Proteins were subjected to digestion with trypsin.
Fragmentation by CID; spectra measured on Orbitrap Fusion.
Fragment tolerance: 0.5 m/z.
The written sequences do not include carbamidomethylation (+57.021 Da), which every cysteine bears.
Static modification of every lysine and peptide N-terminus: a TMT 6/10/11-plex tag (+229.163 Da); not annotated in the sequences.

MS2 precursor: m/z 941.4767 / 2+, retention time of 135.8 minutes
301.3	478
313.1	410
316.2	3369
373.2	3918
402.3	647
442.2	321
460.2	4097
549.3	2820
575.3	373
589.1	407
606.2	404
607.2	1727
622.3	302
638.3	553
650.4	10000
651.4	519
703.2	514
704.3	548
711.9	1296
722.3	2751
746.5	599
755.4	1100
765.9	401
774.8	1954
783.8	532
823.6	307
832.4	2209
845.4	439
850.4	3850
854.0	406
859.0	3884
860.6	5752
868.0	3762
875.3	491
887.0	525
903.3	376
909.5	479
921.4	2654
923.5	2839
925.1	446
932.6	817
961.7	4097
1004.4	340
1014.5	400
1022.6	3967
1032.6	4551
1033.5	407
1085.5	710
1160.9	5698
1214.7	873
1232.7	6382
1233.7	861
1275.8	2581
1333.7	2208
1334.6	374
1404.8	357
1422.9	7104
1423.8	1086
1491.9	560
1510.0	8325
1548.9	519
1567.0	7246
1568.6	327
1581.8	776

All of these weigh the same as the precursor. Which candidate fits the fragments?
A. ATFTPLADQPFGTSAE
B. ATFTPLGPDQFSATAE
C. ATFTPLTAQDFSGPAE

C
b and y ion matches: 9 for A, 13 for B and 23 for C.

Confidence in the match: confident
Explained peaks: 316.2 (y3) | 373.2 (y4) | 460.2 (y5) | 607.2 (y6) | 722.3 (y7) | 850.4 (y8) | 921.4 (y9) | 1022.6 (y10) | 1232.7 (y12) | 1333.7 (y13) | 1581.8 (y15) | 301.3 (b1) | 402.3 (b2) | 549.3 (b3) | 650.4 (b4) | 860.6 (b6) | 961.7 (b7) | 1032.6 (b8) | 1160.9 (b9) | 1275.8 (b10) | 1422.9 (b11) | 1510.0 (b12) | 1567.0 (b13) | 442.2 (y5-H2O) | 704.3 (y7-H2O) | 832.4 (y8-H2O) | 1004.4 (y10-H2O) | 1214.7 (y12-H2O) | 1014.5 (b8-H2O) | 1404.8 (b11-H2O) | 1491.9 (b12-H2O) | 1548.9 (b13-H2O) | 932.6 (p-H2O++) | 651.4 (b4 isotope) | 1033.5 (b8 isotope) | 1233.7 (y12 isotope) | 1334.6 (y13 isotope) | 1423.8 (b11 isotope)